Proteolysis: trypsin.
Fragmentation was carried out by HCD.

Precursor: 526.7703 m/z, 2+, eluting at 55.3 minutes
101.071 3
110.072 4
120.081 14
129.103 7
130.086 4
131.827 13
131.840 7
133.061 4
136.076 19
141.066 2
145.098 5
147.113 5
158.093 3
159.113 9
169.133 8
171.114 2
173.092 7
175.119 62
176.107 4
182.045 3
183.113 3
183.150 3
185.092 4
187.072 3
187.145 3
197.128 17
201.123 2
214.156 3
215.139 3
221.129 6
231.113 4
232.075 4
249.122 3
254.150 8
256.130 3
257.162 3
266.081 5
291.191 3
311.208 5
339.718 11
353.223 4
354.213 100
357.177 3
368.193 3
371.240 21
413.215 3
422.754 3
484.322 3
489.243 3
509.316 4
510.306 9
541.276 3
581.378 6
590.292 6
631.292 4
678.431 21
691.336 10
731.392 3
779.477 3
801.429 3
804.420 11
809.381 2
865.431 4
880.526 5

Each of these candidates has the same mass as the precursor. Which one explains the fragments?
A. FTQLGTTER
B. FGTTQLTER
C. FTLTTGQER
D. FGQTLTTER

FTLTTGQER, listed as C.

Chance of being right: 99%
Ion assignments: 175.119 -> y1, 120.081 -> imm. F, 804.420 -> y7, 691.336 -> y6, 221.129 -> a2, 590.292 -> y5, 231.113 -> b2-H2O, 489.243 -> y4, 158.093 -> y1-NH3, 101.071 -> imm. Q, 249.122 -> b2